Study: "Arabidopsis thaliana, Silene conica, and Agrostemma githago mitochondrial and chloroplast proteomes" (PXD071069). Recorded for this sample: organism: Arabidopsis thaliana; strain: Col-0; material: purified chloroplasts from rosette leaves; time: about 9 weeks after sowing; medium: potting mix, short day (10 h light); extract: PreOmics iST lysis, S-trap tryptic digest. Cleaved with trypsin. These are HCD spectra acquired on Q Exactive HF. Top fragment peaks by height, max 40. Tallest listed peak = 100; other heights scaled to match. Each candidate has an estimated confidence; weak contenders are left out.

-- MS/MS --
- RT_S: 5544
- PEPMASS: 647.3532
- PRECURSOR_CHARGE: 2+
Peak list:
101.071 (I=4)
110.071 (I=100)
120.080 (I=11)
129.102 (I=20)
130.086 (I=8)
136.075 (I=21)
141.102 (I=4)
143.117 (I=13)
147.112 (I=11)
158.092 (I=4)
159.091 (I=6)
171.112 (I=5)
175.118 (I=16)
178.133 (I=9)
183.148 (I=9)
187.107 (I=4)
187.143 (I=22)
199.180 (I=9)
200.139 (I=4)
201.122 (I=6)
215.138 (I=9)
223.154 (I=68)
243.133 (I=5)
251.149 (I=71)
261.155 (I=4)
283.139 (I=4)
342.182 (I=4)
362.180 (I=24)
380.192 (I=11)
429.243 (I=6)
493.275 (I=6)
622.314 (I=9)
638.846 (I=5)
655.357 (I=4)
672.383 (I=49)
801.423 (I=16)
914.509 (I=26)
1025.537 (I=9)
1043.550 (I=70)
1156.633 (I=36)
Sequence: HLELEPMIVGR - very strong, 99%
Formula: C57H96N16O16S | Precursor mass error: +0.6 ppm | Explained intensity: 74% | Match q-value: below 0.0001
Identified fragments: 175.118 (y1+) | 672.383 (y6+) | 801.423 (y7+) | 914.509 (y8+) | 1043.550 (y9+) | 1156.633 (y10+) | 251.149 (b2+) | 380.192 (b3+) | 493.275 (b4+) | 622.314 (b5+) | 158.092 (y1-NH3+) | 655.357 (y6-NH3+) | 1025.537 (y9-H2O+) | 362.180 (b3-H2O+) | 223.154 (a2+) | 215.138 (internal LE-CO) | 243.133 (internal LE) | 342.182 (internal PMI) | 110.071 (imm. H)